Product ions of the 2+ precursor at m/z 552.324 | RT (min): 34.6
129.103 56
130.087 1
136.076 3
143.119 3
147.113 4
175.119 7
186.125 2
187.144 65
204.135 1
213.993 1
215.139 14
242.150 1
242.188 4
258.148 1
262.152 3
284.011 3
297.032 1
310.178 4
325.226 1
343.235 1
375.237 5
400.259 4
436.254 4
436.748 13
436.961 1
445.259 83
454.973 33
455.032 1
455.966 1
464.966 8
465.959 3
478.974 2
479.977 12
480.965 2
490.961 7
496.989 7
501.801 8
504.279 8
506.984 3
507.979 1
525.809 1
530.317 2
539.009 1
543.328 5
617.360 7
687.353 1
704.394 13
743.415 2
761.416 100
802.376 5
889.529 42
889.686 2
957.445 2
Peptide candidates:
1) TLKGSIELSR 0.99
Theoretical neutral mass: 1102.6346 Da; Intensity explained: 61%; Cleavages seen: 9 of 9
Peak labels:
175.119,y1+
262.152,y2+
375.237,y3+
504.279,y4+
617.360,y5+
704.394,y6+
761.416,y7+
445.259,y8++
501.801,y9++
215.139,b2+
343.235,b3+
400.259,b4+
436.254,y8-H2O++
436.748,y8-NH3++
325.226,b3-H2O+
187.144,a2+
186.125,int KG
242.188,int LK
258.148,int GSI

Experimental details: The biological material was derived from Homo sapiens. Peptides were generated by digestion with trypsin. Fragmentation was carried out by HCD.